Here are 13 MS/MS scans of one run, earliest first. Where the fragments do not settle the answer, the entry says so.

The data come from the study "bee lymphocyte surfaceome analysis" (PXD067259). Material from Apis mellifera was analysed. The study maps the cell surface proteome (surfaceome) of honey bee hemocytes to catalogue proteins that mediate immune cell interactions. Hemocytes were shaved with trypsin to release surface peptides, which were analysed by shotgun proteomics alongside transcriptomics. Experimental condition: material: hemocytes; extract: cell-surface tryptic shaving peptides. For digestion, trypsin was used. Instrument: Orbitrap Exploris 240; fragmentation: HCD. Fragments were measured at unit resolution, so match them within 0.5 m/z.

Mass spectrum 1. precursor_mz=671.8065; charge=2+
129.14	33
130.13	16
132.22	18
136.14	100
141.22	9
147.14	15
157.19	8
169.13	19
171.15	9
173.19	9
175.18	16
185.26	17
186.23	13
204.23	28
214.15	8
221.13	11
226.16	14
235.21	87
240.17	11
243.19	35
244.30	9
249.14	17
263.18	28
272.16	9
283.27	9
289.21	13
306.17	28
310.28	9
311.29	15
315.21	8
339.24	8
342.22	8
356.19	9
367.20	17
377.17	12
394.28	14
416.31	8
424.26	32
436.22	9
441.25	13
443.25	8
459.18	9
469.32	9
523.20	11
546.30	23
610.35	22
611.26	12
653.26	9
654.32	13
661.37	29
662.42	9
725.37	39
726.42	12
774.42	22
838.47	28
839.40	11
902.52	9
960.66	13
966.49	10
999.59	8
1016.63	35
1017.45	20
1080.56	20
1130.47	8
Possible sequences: {"YVNQLDSSM[+15.9949]NR": "high, 99%"}
PTMs: oxidation on M9
Elemental formula: C54H87N17O21S
Bond coverage: 9 of 10
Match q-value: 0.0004
From protein: Nuclear pore complex protein Nup205 (411918, A0A7M7TFE8)
Specificity: one end was not made by the enzyme
Matched peaks:
129.14	33	?
130.13	16	?
132.22	18	?
136.14	100	?
141.22	9	?
147.14	15	?
157.19	8	y1-H2O
169.13	19	?
171.15	9	?
173.19	9	?
175.18	16	y1
185.26	17	?
186.23	13	?
204.23	28	?
214.15	8	?
221.13	11	?
226.16	14	?
235.21	87	a2
240.17	11	?
243.19	35	?
244.30	9	?
249.14	17	?
263.18	28	b2
272.16	9	y2-NH3
283.27	9	?
289.21	13	y2
306.17	28	?
310.28	9	?
311.29	15	?
315.21	8	?
339.24	8	?
342.22	8	?
356.19	9	?
367.20	17	?
377.17	12	b3
394.28	14	?
416.31	8	?
424.26	32	?
436.22	9	y3
441.25	13	?
443.25	8	?
459.18	9	?
469.32	9	?
523.20	11	y4
546.30	23	?
610.35	22	y5
611.26	12	y5 M+1
653.26	9	?
654.32	13	?
661.37	29	?
662.42	9	?
725.37	39	y6
726.42	12	y6 M+1
774.42	22	?
838.47	28	y7
839.40	11	y7 M+1
902.52	9	?
960.66	13	?
966.49	10	y8
999.59	8	?
1016.63	35	?
1017.45	20	?
1080.56	20	y9
1130.47	8	?

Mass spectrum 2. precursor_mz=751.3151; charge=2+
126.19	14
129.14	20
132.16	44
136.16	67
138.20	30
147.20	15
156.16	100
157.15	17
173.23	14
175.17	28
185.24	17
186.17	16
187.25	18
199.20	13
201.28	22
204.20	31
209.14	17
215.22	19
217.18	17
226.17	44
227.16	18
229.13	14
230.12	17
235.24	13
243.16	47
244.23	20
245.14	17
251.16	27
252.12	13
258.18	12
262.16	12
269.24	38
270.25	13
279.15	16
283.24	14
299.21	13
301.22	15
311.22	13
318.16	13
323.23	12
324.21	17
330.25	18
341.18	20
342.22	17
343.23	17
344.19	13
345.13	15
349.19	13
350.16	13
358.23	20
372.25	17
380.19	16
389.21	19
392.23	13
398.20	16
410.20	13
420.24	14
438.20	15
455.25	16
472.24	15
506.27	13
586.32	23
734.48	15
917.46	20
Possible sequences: {"NQDNIDSEGMEIH": "high, 99%"}
PTMs: none
Elemental formula: C59H92N18O26S
Bond coverage: 8 of 12
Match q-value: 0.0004
From protein: Acyl-coenzyme A oxidase (412020, A0A7M7TFA5)
Specificity: one end was not made by the enzyme
Matched peaks:
126.19	14	?
129.14	20	?
132.16	44	?
136.16	67	?
138.20	30	?
147.20	15	?
156.16	100	y1
157.15	17	?
173.23	14	?
175.17	28	?
185.24	17	?
186.17	16	?
187.25	18	?
199.20	13	?
201.28	22	?
204.20	31	?
209.14	17	?
215.22	19	a2
217.18	17	?
226.17	44	b2-NH3
227.16	18	?
229.13	14	?
230.12	17	?
235.24	13	?
243.16	47	b2
244.23	20	?
245.14	17	?
251.16	27	?
252.12	13	?
258.18	12	?
262.16	12	?
269.24	38	y2
270.25	13	?
279.15	16	?
283.24	14	?
299.21	13	?
301.22	15	?
311.22	13	?
318.16	13	?
323.23	12	?
324.21	17	?
330.25	18	a3
341.18	20	b3-NH3
342.22	17	?
343.23	17	?
344.19	13	?
345.13	15	?
349.19	13	?
350.16	13	?
358.23	20	b3
372.25	17	?
380.19	16	?
389.21	19	?
392.23	13	?
398.20	16	y3
410.20	13	?
420.24	14	?
438.20	15	?
455.25	16	b4-NH3
472.24	15	b4
506.27	13	?
586.32	23	y5
734.48	15	?
917.46	20	y8

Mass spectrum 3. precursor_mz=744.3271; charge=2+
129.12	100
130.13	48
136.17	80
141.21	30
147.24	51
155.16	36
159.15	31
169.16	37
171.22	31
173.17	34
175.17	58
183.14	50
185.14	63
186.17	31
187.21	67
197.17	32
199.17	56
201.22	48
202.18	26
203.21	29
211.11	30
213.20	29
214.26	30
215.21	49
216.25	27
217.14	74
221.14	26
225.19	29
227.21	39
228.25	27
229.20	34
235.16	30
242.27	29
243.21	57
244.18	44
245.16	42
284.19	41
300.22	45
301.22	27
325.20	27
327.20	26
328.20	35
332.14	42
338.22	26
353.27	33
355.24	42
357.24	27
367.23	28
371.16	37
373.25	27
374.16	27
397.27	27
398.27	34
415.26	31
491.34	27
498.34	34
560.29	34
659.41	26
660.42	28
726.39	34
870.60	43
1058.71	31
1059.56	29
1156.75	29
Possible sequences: no confident match

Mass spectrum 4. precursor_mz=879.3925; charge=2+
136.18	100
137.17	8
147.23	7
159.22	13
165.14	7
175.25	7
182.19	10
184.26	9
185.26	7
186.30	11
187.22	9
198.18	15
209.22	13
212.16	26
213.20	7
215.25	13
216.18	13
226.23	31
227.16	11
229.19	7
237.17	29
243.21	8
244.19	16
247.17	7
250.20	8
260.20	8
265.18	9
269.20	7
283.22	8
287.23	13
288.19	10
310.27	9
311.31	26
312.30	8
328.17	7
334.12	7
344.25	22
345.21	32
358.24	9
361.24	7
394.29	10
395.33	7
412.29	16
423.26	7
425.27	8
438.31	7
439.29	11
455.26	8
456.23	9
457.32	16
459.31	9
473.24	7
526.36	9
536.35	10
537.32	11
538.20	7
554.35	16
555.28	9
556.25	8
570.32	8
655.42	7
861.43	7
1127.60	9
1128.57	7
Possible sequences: {"DKPNVTWNGDANTYY": "high, 99%"}
PTMs: none
Elemental formula: C78H108N20O27
Bond coverage: 7 of 14
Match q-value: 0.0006
From protein: Protein D2 isoform X1 (408516, A0A7M7IWK8)
Specificity: one end was not made by the enzyme
Matched peaks:
136.18	100	imm(Y)
137.17	8	?
147.23	7	?
159.22	13	imm(W)
165.14	7	y1-NH3
175.25	7	?
182.19	10	y1
184.26	9	?
185.26	7	?
186.30	11	?
187.22	9	?
198.18	15	?
209.22	13	?
212.16	26	?
213.20	7	?
215.25	13	?
216.18	13	a2
226.23	31	b2-H2O
227.16	11	?
229.19	7	?
237.17	29	?
243.21	8	?
244.19	16	b2
247.17	7	?
250.20	8	?
260.20	8	?
265.18	9	?
269.20	7	?
283.22	8	?
287.23	13	?
288.19	10	?
310.27	9	?
311.31	26	?
312.30	8	?
328.17	7	y2-NH3
334.12	7	?
344.25	22	?
345.21	32	y2
358.24	9	?
361.24	7	?
394.29	10	?
395.33	7	?
412.29	16	?
423.26	7	?
425.27	8	?
438.31	7	b4-NH3
439.29	11	?
455.26	8	b4
456.23	9	?
457.32	16	?
459.31	9	?
473.24	7	?
526.36	9	a5
536.35	10	b5-H2O
537.32	11	b5-NH3
538.20	7	?
554.35	16	b5
555.28	9	?
556.25	8	?
570.32	8	?
655.42	7	b6
861.43	7	?
1127.60	9	b10
1128.57	7	b10 M+1

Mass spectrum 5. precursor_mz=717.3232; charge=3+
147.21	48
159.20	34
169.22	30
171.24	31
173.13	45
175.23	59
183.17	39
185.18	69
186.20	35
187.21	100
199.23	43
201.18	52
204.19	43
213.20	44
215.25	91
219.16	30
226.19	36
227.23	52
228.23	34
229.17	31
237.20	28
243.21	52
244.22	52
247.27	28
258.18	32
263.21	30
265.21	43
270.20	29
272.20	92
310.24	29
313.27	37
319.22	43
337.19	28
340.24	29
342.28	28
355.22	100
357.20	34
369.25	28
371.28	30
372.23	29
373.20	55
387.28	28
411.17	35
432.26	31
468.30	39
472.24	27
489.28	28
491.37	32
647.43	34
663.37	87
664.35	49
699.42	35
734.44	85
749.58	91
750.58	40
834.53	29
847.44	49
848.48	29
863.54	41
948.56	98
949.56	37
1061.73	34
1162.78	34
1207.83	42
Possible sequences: {"NQEGENTTVNNSNKEESQK": "very low, 35%", "YEENFNGPATYAEPYVER at M+1": "very low, 30%", "none of these": "very low, 35%"}
Different peptides fit this precursor.
Matched peaks, assuming the first:
147.21	48	y1
159.20	34	?
169.22	30	?
171.24	31	?
173.13	45	?
175.23	59	?
183.17	39	?
185.18	69	?
186.20	35	?
187.21	100	?
199.23	43	?
201.18	52	?
204.19	43	?
213.20	44	?
215.25	91	a2 or b4++
219.16	30	?
226.19	36	?
227.23	52	?
228.23	34	?
229.17	31	?
237.20	28	?
243.21	52	b2
244.22	52	?
247.27	28	?
258.18	32	?
263.21	30	?
265.21	43	?
270.20	29	?
272.20	92	?
310.24	29	?
313.27	37	?
319.22	43	?
337.19	28	?
340.24	29	?
342.28	28	?
355.22	100	?
357.20	34	?
369.25	28	?
371.28	30	?
372.23	29	?
373.20	55	?
387.28	28	b7++ or y10-H2O+++
411.17	35	?
432.26	31	?
468.30	39	?
472.24	27	?
489.28	28	?
491.37	32	y4
647.43	34	?
663.37	87	?
664.35	49	?
699.42	35	?
734.44	85	?
749.58	91	?
750.58	40	?
834.53	29	?
847.44	49	?
848.48	29	?
863.54	41	?
948.56	98	?
949.56	37	?
1061.73	34	?
1162.78	34	?
1207.83	42	?

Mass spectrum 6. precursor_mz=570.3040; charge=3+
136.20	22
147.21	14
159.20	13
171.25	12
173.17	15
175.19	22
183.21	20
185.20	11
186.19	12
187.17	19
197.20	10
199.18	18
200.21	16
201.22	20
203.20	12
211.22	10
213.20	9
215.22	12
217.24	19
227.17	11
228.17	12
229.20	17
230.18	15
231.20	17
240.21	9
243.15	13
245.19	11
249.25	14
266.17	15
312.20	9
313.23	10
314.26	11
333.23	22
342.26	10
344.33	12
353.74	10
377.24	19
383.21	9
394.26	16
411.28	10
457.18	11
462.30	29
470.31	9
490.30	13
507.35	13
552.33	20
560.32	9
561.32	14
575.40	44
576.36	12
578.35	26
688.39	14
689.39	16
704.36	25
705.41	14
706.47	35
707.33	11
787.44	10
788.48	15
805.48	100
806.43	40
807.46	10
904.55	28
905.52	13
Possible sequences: {"QHQIAQVVTELESAR": "high, 99%"}
PTMs: none
Elemental formula: C72H121N23O25
Bond coverage: 10 of 14
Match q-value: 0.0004
From protein: Short/branched chain specific acyl-CoA dehydrogenase, mitochondrial (409712, A0A7M7R3X8)
Specificity: one end was not made by the enzyme
Matched peaks:
136.20	22	?
147.21	14	?
159.20	13	?
171.25	12	?
173.17	15	?
175.19	22	y1
183.21	20	?
185.20	11	?
186.19	12	?
187.17	19	?
197.20	10	?
199.18	18	?
200.21	16	?
201.22	20	?
203.20	12	?
211.22	10	?
213.20	9	?
215.22	12	?
217.24	19	?
227.17	11	?
228.17	12	y2-H2O
229.20	17	y2-NH3
230.18	15	?
231.20	17	?
240.21	9	?
243.15	13	?
245.19	11	?
249.25	14	?
266.17	15	b2
312.20	9	?
313.23	10	?
314.26	11	?
333.23	22	y3
342.26	10	?
344.33	12	?
353.74	10	b6++
377.24	19	b3-NH3
383.21	9	?
394.26	16	b3
411.28	10	?
457.18	11	?
462.30	29	y4
470.31	9	?
490.30	13	b4-NH3
507.35	13	b4
552.33	20	?
560.32	9	b5-H2O
561.32	14	b5-NH3
575.40	44	y5
576.36	12	y5 M+1
578.35	26	b5
688.39	14	b6-H2O
689.39	16	?
704.36	25	y6
705.41	14	y6 M+1
706.47	35	b6
707.33	11	b6 M+1
787.44	10	b7-H2O or y7-H2O
788.48	15	y7-NH3 or b7-NH3
805.48	100	y7 or b7
806.43	40	?
807.46	10	?
904.55	28	y8 or b8
905.52	13	?

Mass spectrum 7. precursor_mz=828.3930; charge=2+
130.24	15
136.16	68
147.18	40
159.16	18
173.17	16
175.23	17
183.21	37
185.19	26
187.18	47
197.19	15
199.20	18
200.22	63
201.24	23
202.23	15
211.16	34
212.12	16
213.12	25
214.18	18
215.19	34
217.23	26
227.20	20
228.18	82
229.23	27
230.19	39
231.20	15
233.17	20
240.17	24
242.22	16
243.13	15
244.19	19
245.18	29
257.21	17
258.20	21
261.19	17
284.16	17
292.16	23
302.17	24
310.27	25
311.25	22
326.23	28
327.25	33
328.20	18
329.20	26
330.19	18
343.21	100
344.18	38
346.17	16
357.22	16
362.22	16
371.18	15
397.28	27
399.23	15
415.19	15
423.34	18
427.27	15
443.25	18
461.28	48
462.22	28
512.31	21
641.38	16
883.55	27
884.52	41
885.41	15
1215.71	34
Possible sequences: {"LNDVSDEPFTDLYK": "fairly high, 85%", "none of these": "very low, 15%"}
PTMs: none
Elemental formula: C74H110N16O27
Bond coverage: 6 of 13
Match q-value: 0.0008
From protein: Sortilin-related receptor (408987, A0A7M7H280)
Specificity: one end was not made by the enzyme
Matched peaks:
130.24	15	?
136.16	68	imm(Y)
147.18	40	y1
159.16	18	?
173.17	16	?
175.23	17	?
183.21	37	?
185.19	26	?
187.18	47	?
197.19	15	?
199.20	18	?
200.22	63	a2
201.24	23	?
202.23	15	?
211.16	34	b2-NH3
212.12	16	?
213.12	25	?
214.18	18	?
215.19	34	?
217.23	26	?
227.20	20	?
228.18	82	b2
229.23	27	?
230.19	39	?
231.20	15	?
233.17	20	?
240.17	24	?
242.22	16	?
243.13	15	?
244.19	19	?
245.18	29	?
257.21	17	?
258.20	21	?
261.19	17	?
284.16	17	?
292.16	23	y2-H2O
302.17	24	?
310.27	25	y2
311.25	22	?
326.23	28	b3-NH3
327.25	33	?
328.20	18	?
329.20	26	?
330.19	18	?
343.21	100	b3
344.18	38	?
346.17	16	?
357.22	16	?
362.22	16	?
371.18	15	?
397.28	27	?
399.23	15	?
415.19	15	?
423.34	18	y3
427.27	15	?
443.25	18	?
461.28	48	?
462.22	28	?
512.31	21	b5-NH3
641.38	16	?
883.55	27	y7
884.52	41	?
885.41	15	?
1215.71	34	?

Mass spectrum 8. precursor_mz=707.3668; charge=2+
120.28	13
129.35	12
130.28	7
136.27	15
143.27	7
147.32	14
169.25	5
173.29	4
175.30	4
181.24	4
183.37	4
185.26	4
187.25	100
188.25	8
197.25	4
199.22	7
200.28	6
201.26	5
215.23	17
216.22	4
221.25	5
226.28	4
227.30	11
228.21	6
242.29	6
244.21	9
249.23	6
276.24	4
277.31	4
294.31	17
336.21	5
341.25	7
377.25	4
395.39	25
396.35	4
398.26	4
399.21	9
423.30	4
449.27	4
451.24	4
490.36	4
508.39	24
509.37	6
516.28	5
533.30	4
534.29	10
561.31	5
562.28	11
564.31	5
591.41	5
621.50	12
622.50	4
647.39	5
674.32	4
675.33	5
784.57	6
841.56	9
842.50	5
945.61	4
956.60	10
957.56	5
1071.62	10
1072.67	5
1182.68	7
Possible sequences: {"TLQDN[+0.9840]GYILTFK": "fairly high, 95%"}
PTMs: deamidation on N5
Elemental formula: C65H100N14O21
Bond coverage: 10 of 11
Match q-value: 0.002
From protein: Dolichyl-diphosphooligosaccharide--protein glycosyltransferase 48 kDa subunit (552051, A0A7M7IM62)
Matched peaks:
120.28	13	imm(F)
129.35	12	?
130.28	7	?
136.27	15	imm(Y)
143.27	7	?
147.32	14	y1
169.25	5	?
173.29	4	?
175.30	4	?
181.24	4	?
183.37	4	?
185.26	4	?
187.25	100	a2
188.25	8	?
197.25	4	b2-H2O
199.22	7	?
200.28	6	?
201.26	5	?
215.23	17	b2
216.22	4	?
221.25	5	?
226.28	4	?
227.30	11	?
228.21	6	?
242.29	6	?
244.21	9	?
249.23	6	?
276.24	4	y2-H2O
277.31	4	y2-NH3
294.31	17	y2
336.21	5	?
341.25	7	?
377.25	4	y3-H2O
395.39	25	y3
396.35	4	y3 M+1
398.26	4	?
399.21	9	?
423.30	4	?
449.27	4	?
451.24	4	?
490.36	4	y4-H2O
508.39	24	y4
509.37	6	y4 M+1
516.28	5	?
533.30	4	?
534.29	10	?
561.31	5	?
562.28	11	?
564.31	5	?
591.41	5	?
621.50	12	y5
622.50	4	y5 M+1
647.39	5	?
674.32	4	?
675.33	5	?
784.57	6	y6
841.56	9	y7
842.50	5	y7 M+1
945.61	4	?
956.60	10	y8
957.56	5	y8 M+1
1071.62	10	y9
1072.67	5	y9 M+1
1182.68	7	y10-NH3

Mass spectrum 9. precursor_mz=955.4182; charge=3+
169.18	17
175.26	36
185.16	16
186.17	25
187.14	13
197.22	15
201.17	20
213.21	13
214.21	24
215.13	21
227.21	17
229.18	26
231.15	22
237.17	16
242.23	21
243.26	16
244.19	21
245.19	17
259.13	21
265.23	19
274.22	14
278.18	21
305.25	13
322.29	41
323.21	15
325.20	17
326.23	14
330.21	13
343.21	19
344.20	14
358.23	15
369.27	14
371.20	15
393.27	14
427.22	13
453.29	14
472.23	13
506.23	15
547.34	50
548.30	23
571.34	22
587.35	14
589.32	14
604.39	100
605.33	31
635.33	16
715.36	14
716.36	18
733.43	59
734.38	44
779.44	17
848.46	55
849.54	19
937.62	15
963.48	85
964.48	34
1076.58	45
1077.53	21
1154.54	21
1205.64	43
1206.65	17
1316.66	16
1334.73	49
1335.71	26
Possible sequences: {"YTGTTEVTGDEYNVEELDDEGPGAFR": "high, 99%"}
PTMs: none
Elemental formula: C122H178N30O50
Bond coverage: 13 of 25
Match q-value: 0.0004
From protein: Large ribosomal subunit protein uL18 (552241, A0A7M7TFV0)
Specificity: one end was not made by the enzyme
Matched peaks:
169.18	17	?
175.26	36	y1
185.16	16	?
186.17	25	?
187.14	13	?
197.22	15	y3++
201.17	20	?
213.21	13	?
214.21	24	?
215.13	21	?
227.21	17	?
229.18	26	?
231.15	22	?
237.17	16	a2
242.23	21	?
243.26	16	?
244.19	21	?
245.19	17	?
259.13	21	?
265.23	19	b2
274.22	14	y5++
278.18	21	?
305.25	13	y2-NH3
322.29	41	y2
323.21	15	?
325.20	17	?
326.23	14	?
330.21	13	?
343.21	19	?
344.20	14	?
358.23	15	?
369.27	14	?
371.20	15	?
393.27	14	y3
427.22	13	?
453.29	14	?
472.23	13	?
506.23	15	b5-H2O
547.34	50	y5
548.30	23	y5 M+1
571.34	22	?
587.35	14	y6-NH3
589.32	14	?
604.39	100	y6
605.33	31	y6 M+1
635.33	16	b6-H2O
715.36	14	?
716.36	18	b13++ or y7-NH3
733.43	59	y7
734.38	44	?
779.44	17	?
848.46	55	y8
849.54	19	y8 M+1
937.62	15	?
963.48	85	y9
964.48	34	y9 M+1
1076.58	45	y10
1077.53	21	y10 M+1
1154.54	21	b11
1205.64	43	y11
1206.65	17	y11 M+1
1316.66	16	y12-H2O
1334.73	49	y12
1335.71	26	y12 M+1

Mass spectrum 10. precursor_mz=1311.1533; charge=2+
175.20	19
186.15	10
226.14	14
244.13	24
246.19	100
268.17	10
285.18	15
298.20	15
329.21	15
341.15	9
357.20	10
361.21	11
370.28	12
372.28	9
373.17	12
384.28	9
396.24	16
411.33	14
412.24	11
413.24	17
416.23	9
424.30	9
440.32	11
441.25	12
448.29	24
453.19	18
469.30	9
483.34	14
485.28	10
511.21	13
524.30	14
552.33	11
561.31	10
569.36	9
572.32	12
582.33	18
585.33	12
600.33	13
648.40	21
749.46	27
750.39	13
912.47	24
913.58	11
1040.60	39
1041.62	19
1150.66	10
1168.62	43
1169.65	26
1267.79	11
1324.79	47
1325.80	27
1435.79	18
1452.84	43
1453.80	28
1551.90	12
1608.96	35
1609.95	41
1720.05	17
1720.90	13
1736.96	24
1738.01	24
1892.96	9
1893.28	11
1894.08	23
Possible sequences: {"GDALSGVQGVQGVQGVQGAYTSISDAR at M+1": "high, 98%"}
PTMs: none
Elemental formula: C109H178N34O41
Bond coverage: 18 of 26
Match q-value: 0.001
From protein: Protein lingerer isoform X1 (LOC413433, A0A7M7L6C8)
Matched peaks:
175.20	19	y1
186.15	10	?
226.14	14	b3-H2O
244.13	24	b3
246.19	100	y2
268.17	10	?
285.18	15	?
298.20	15	?
329.21	15	a4
341.15	9	?
357.20	10	b4
361.21	11	y3
370.28	12	?
372.28	9	?
373.17	12	?
384.28	9	?
396.24	16	?
411.33	14	?
412.24	11	?
413.24	17	?
416.23	9	a5
424.30	9	?
440.32	11	?
441.25	12	?
448.29	24	y4
453.19	18	?
469.30	9	?
483.34	14	b6-H2O
485.28	10	?
511.21	13	?
524.30	14	?
552.33	11	?
561.31	10	y5
569.36	9	?
572.32	12	a7
582.33	18	b7-H2O
585.33	12	?
600.33	13	b7
648.40	21	y6
749.46	27	y7
750.39	13	y7 M+1
912.47	24	y8
913.58	11	y8 M+1
1040.60	39	y10
1041.62	19	?
1150.66	10	b13-H2O or y11-H2O
1168.62	43	y11 or b13
1169.65	26	?
1267.79	11	y12
1324.79	47	y13
1325.80	27	y13 M+1
1435.79	18	b16-NH3 or y14-NH3
1452.84	43	y14 or b16
1453.80	28	?
1551.90	12	y15
1608.96	35	y16
1609.95	41	a18
1720.05	17	?
1720.90	13	?
1736.96	24	y17
1738.01	24	y17 M+1
1892.96	9	y19
1893.28	11	?
1894.08	23	?

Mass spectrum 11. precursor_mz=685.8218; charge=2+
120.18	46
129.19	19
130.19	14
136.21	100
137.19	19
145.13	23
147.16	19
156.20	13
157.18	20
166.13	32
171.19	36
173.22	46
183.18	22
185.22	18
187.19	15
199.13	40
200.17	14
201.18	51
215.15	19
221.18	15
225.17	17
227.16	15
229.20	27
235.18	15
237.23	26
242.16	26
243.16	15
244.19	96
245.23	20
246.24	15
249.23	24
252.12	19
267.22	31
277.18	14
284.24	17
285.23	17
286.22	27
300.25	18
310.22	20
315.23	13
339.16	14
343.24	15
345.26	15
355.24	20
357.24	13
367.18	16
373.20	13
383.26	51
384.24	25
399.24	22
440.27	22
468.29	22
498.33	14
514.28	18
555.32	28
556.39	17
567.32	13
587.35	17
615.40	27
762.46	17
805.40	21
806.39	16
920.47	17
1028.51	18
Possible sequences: {"SGVVTDGGHFFTF": "low, 50%", "none of these": "low, 50%"}
Matched peaks:
120.18	46	imm(F)
129.19	19	?
130.19	14	?
136.21	100	?
137.19	19	?
145.13	23	b2
147.16	19	?
156.20	13	?
157.18	20	?
166.13	32	y1
171.19	36	?
173.22	46	?
183.18	22	?
185.22	18	?
187.19	15	?
199.13	40	?
200.17	14	?
201.18	51	?
215.15	19	?
221.18	15	?
225.17	17	?
227.16	15	?
229.20	27	?
235.18	15	?
237.23	26	?
242.16	26	?
243.16	15	?
244.19	96	b3
245.23	20	?
246.24	15	?
249.23	24	y2-H2O
252.12	19	?
267.22	31	y2
277.18	14	?
284.24	17	?
285.23	17	?
286.22	27	?
300.25	18	?
310.22	20	?
315.23	13	a4
339.16	14	?
343.24	15	b4
345.26	15	?
355.24	20	?
357.24	13	?
367.18	16	?
373.20	13	?
383.26	51	?
384.24	25	?
399.24	22	?
440.27	22	?
468.29	22	?
498.33	14	?
514.28	18	?
555.32	28	?
556.39	17	?
567.32	13	?
587.35	17	?
615.40	27	?
762.46	17	?
805.40	21	?
806.39	16	?
920.47	17	?
1028.51	18	y9

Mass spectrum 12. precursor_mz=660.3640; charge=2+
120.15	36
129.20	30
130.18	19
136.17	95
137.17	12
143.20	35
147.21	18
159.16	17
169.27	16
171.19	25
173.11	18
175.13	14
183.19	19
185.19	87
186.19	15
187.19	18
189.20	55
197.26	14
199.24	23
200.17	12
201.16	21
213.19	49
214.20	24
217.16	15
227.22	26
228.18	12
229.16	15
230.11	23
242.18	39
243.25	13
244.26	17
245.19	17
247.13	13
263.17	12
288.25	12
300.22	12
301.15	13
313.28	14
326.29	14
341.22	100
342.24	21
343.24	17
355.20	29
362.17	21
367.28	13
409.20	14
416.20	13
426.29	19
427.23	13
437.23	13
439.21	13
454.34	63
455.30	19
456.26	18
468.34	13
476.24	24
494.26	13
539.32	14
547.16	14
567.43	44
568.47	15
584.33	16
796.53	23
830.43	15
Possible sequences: {"VLQLINDYTAVA": "high, 99%"}
PTMs: none
Elemental formula: C60H98N14O19
Bond coverage: 6 of 11
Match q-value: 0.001
From protein: Hypoxia up-regulated protein 1 (LOC551763, A0A7M7R7W3)
Specificity: one end was not made by the enzyme
Matched peaks:
120.15	36	?
129.20	30	?
130.18	19	?
136.17	95	imm(Y)
137.17	12	?
143.20	35	?
147.21	18	?
159.16	17	?
169.27	16	?
171.19	25	y2-H2O
173.11	18	?
175.13	14	?
183.19	19	?
185.19	87	a2
186.19	15	?
187.19	18	?
189.20	55	y2
197.26	14	?
199.24	23	?
200.17	12	?
201.16	21	?
213.19	49	b2
214.20	24	?
217.16	15	?
227.22	26	?
228.18	12	?
229.16	15	?
230.11	23	?
242.18	39	y3-H2O
243.25	13	?
244.26	17	?
245.19	17	?
247.13	13	?
263.17	12	?
288.25	12	?
300.22	12	?
301.15	13	?
313.28	14	a3
326.29	14	?
341.22	100	b3
342.24	21	?
343.24	17	?
355.20	29	?
362.17	21	?
367.28	13	?
409.20	14	?
416.20	13	?
426.29	19	?
427.23	13	?
437.23	13	b4-NH3
439.21	13	?
454.34	63	b4
455.30	19	b4 M+1
456.26	18	?
468.34	13	?
476.24	24	?
494.26	13	?
539.32	14	?
547.16	14	?
567.43	44	b5
568.47	15	b5 M+1
584.33	16	?
796.53	23	b7
830.43	15	?

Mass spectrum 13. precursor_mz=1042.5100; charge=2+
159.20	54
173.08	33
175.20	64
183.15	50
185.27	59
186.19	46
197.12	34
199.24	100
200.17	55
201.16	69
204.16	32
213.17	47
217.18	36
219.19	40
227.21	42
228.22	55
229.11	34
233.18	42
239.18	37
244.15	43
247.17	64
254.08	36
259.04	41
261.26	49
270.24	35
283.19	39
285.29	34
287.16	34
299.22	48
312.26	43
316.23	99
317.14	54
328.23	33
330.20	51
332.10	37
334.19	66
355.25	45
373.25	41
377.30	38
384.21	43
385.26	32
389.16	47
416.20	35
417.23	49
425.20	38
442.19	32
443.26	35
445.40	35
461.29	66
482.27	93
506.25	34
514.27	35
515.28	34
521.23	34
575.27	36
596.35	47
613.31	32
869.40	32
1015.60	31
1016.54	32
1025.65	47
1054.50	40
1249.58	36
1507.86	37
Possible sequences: {"VFSVGSGSIYAFGTLDSGYR at M+1": "medium, 80%", "none of these": "very low, 20%"}
Matched peaks:
159.20	54	?
173.08	33	?
175.20	64	y1
183.15	50	?
185.27	59	?
186.19	46	?
197.12	34	?
199.24	100	?
200.17	55	?
201.16	69	?
204.16	32	?
213.17	47	?
217.18	36	?
219.19	40	a2
227.21	42	?
228.22	55	?
229.11	34	?
233.18	42	?
239.18	37	?
244.15	43	?
247.17	64	b2
254.08	36	?
259.04	41	?
261.26	49	?
270.24	35	?
283.19	39	?
285.29	34	?
287.16	34	?
299.22	48	?
312.26	43	?
316.23	99	b3-H2O
317.14	54	?
328.23	33	?
330.20	51	?
332.10	37	?
334.19	66	b3
355.25	45	?
373.25	41	?
377.30	38	y3-H2O
384.21	43	?
385.26	32	?
389.16	47	?
416.20	35	?
417.23	49	?
425.20	38	?
442.19	32	?
443.26	35	?
445.40	35	?
461.29	66	?
482.27	93	y4
506.25	34	?
514.27	35	?
515.28	34	?
521.23	34	?
575.27	36	?
596.35	47	?
613.31	32	?
869.40	32	?
1015.60	31	y9
1016.54	32	?
1025.65	47	?
1054.50	40	?
1249.58	36	y11
1507.86	37	?